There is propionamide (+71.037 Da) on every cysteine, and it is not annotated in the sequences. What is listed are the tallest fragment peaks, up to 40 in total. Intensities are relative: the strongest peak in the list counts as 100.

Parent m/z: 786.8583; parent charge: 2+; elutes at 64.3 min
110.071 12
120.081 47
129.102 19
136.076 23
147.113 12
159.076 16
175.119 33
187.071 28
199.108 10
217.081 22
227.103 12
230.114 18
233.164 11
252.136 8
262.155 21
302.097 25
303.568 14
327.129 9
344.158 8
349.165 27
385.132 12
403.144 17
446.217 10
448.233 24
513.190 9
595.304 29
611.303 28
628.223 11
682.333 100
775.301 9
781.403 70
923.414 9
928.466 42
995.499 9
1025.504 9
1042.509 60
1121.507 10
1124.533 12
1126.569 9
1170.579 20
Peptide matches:
1. DADTQNFVSFVCR | 0.99
Modified residues: only the fixed ones
Theoretical neutral mass: 1571.7038 Da
Precursor error: -1.1 ppm
Bond coverage: 11 of 12
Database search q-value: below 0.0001
Protein's organism: Bos taurus
Peak identities:
mz,ion
120.081,imm F
159.076,a(2)
175.119,y(1)
187.071,b(2)
217.081,int. DT
230.114,int. TQ
302.097,b(3)
344.158,int. TQN
349.165,y(2)
385.132,b(4)-H2O
403.144,b(4)
448.233,y(3)
513.190,b(5)-H2O
595.304,y(4)
628.223,b(6)-NH3
682.333,y(5)
775.301,b(7)-NH3
781.403,y(6)
928.466,y(7)
1042.509,y(8)
1170.579,y(9)

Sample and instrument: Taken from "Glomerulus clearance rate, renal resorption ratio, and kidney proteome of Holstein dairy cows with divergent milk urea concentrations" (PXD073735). The sample was taken from Bos taurus. The sample: strain: German Holstein; material: kidney cortex and medulla; medium: total mixed ration, 15% crude protein. Protease: trypsin. Note that the instrument was Q Exactive HF.